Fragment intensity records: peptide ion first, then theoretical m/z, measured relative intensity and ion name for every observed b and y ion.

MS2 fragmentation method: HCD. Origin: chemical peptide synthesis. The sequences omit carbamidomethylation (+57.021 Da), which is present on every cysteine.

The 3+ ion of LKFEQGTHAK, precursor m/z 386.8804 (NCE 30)
147.113 / 361 y1
178.108 / 82 y3^2+
218.150 / 454 y2
228.632 / 31 y4^2+
242.186 / 237 b2
257.143 / 62 y5^2+
321.172 / 31 y6^2+
355.209 / 516 y3
385.693 / 31 y7^2+
389.255 / 134 b3
456.257 / 237 y4
459.227 / 371 y8^2+
471.246 / 31 b8^2+
513.278 / 1000 y5
518.297 / 52 b4
523.275 / 825 y9^2+
641.337 / 598 y6
770.379 / 567 y7
917.448 / 361 y8

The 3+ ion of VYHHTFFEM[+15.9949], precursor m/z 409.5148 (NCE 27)
166.053 / 1000 y1
263.139 / 214 b2
269.132 / 71 b4^2+
295.096 / 54 y2
319.656 / 107 b5^2+
393.190 / 536 b6^2+
400.198 / 232 b3
414.173 / 18 y6^2+
466.724 / 804 b7^2+
482.703 / 18 y7^2+
531.246 / 339 b8^2+
537.257 / 143 b4
638.305 / 196 b5
785.373 / 375 b6
932.441 / 143 b7

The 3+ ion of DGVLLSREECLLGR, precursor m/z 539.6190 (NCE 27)
173.056 / 30 b2
232.140 / 10 y2
272.124 / 200 b3
345.224 / 20 y3
385.208 / 40 b4
458.309 / 20 y4
516.766 / 30 y8^2+
560.282 / 300 y9^2+
616.824 / 520 y10^2+
618.339 / 20 y5
673.366 / 1000 y11^2+
722.901 / 30 y12^2+
751.411 / 10 y13^2+

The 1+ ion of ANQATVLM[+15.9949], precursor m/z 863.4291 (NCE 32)
166.053 / 510 y1
186.087 / 140 b2
279.137 / 1000 y2
314.146 / 730 b3
378.206 / 150 y3
385.183 / 310 b4
479.253 / 180 y4
486.231 / 240 b5
585.299 / 190 b6
698.383 / 100 b7

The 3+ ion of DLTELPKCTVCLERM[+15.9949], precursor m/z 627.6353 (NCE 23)
166.053 / 50 y1
229.118 / 280 b2
282.644 / 10 y4^2+
322.154 / 30 y2
330.166 / 140 b3
362.659 / 200 y5^2+
412.194 / 20 y6^2+
451.197 / 100 y3
459.209 / 140 b4
479.239 / 20 b8^2+
529.763 / 80 b9^2+
564.281 / 160 y4
572.293 / 160 b5
579.297 / 50 b10^2+
606.780 / 30 y9^2+
655.307 / 1000 y10^2+
659.312 / 40 b11^2+
711.849 / 340 y11^2+
724.312 / 650 y5
776.370 / 370 y12^2+
823.380 / 50 y6
826.894 / 960 y13^2+
858.426 / 40 b14^2+
1058.519 / 90 b9
1084.458 / 20 y8
1157.587 / 60 b10

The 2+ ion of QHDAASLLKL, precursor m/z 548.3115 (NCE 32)
132.102 / 50 y1
260.197 / 1000 y2
266.125 / 130 b2
373.281 / 140 y3
381.152 / 50 b3
452.189 / 50 b4
482.764 / 170 b9^2+
484.282 / 150 y9^2+
486.365 / 40 y4
523.226 / 90 b5
573.397 / 90 y5
610.258 / 130 b6
644.434 / 100 y6
715.471 / 110 y7
723.342 / 250 b7
830.498 / 350 y8
836.426 / 190 b8
964.521 / 10 b9
967.557 / 30 y9

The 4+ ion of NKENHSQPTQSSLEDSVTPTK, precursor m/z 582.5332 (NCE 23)
345.213 / 50 y3
446.261 / 50 y4
495.261 / 20 y9^2+
518.744 / 10 b9^2+
527.581 / 10 b14^3+
545.329 / 20 y5
582.293 / 1000 y11^2+
582.773 / 470 b10^2+
594.935 / 20 b16^3+
626.289 / 30 b11^2+
632.361 / 30 y6
669.805 / 120 b12^2+
726.347 / 80 b13^2+
747.388 / 110 y7
790.869 / 20 b14^2+
848.382 / 20 b15^2+
876.431 / 90 y8
891.898 / 10 b16^2+
989.515 / 20 y9

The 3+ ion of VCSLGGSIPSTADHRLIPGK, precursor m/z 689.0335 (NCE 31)
147.113 / 140 y1
204.134 / 110 y2
260.106 / 560 b2
301.187 / 1000 y3
347.138 / 270 b3
410.761 / 80 y7^2+
414.271 / 20 y4
527.355 / 10 y5
646.359 / 820 y12^2+
702.902 / 90 y13^2+
746.418 / 50 y14^2+
774.928 / 150 y15^2+
803.439 / 580 y16^2+
820.515 / 330 y7
826.415 / 20 b16^2+
859.981 / 220 y17^2+
903.497 / 500 y18^2+
935.542 / 50 y8
983.512 / 50 y19^2+
1006.579 / 30 y9
1107.627 / 30 y10
1194.659 / 50 y11
1291.712 / 650 y12

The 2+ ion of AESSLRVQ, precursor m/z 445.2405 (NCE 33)
147.076 / 70 y1
201.087 / 240 b2
246.145 / 50 y2
402.246 / 90 y3
515.330 / 130 y4
602.362 / 230 y5
644.336 / 30 b6
689.394 / 1000 y6
818.437 / 40 y7

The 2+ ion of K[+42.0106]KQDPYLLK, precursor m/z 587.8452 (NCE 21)
260.197 / 100 y2
299.208 / 240 b2
427.266 / 60 b3
458.250 / 90 b7^2+
514.792 / 60 b8^2+
542.293 / 1000 b4
633.397 / 890 y5
876.483 / 330 y7
915.493 / 220 b7
1028.578 / 230 b8

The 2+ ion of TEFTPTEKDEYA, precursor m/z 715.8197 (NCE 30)
231.098 / 1000 b2
253.118 / 190 y2
378.166 / 290 b3
476.717 / 360 y8^2+
479.214 / 200 b4
527.240 / 50 y9^2+
625.283 / 90 y5
754.325 / 60 y6
855.373 / 60 y7
952.426 / 870 y8
1053.474 / 200 y9
1178.521 / 310 b10
1200.542 / 180 y10

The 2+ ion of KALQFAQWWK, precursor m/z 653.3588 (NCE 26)
147.113 / 513 y1
200.139 / 300 b2
313.223 / 288 b3
333.192 / 575 y2
441.282 / 62 b4
487.266 / 50 b8^2+
519.271 / 375 y3
553.793 / 50 y8^2+
580.306 / 50 b9^2+
588.350 / 150 b5
647.330 / 263 y4
659.388 / 175 b6
718.367 / 513 y5
787.446 / 425 b7
865.436 / 825 y6
973.525 / 900 b8
993.494 / 575 y7
1106.578 / 1000 y8
1159.605 / 500 b9
1177.615 / 963 y9

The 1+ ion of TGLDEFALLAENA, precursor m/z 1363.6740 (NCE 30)
387.187 / 649 b4
516.230 / 268 b5
630.346 / 165 y6
663.298 / 299 b6
734.336 / 1000 b7
847.420 / 969 b8
960.504 / 309 b9
1031.541 / 247 b10

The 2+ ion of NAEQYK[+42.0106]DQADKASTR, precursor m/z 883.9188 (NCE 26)
175.119 / 80 y1
186.087 / 580 b2
315.130 / 270 b3
363.199 / 370 y3
434.236 / 430 y4
443.188 / 270 b4
562.331 / 620 y5
581.297 / 90 y10^2+
606.252 / 410 b5
662.828 / 250 y11^2+
677.358 / 230 y6
726.857 / 820 y12^2+
748.395 / 130 y7
776.357 / 100 b6
791.379 / 1000 y13^2+
826.897 / 420 y14^2+
876.453 / 770 y8
891.384 / 300 b7
991.480 / 700 y9
1161.586 / 990 y10
1205.507 / 110 b10
1324.649 / 720 y11
1404.639 / 140 b12
1452.708 / 270 y12